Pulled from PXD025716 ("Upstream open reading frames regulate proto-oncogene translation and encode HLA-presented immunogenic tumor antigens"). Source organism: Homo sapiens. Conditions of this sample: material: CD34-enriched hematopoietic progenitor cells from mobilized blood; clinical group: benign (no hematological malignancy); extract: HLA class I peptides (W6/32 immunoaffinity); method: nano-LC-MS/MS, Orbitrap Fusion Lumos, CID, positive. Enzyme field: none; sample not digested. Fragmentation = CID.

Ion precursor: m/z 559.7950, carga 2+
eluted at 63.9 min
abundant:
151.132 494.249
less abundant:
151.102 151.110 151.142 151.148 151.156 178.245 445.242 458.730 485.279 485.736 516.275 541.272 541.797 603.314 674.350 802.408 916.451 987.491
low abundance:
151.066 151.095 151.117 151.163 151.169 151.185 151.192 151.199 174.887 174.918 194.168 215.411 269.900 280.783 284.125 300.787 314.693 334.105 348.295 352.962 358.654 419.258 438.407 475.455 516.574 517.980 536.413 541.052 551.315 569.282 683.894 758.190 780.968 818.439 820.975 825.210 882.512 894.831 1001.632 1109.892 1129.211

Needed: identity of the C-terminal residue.
Leucine or isoleucine, written L/I.

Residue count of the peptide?
Residue count: 11.

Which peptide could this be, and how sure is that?
FPSISAAQNAL (99%)

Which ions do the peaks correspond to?
516.275 is y5; 445.242 is b4; 603.314 is b6; 674.350 is b7; 802.408 is b8; 916.451 is b9; 987.491 is b10

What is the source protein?
R3H domain-containing protein 1 (R3HDM1, Q15032), residues 1059 to 1069.

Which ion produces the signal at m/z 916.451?
The m/z 916.451 peak is b9, meaning the first 9 residues (FPSISAAQN), charge 1+.

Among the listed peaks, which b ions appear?
b4, b6, b7, b8, b9 and b10.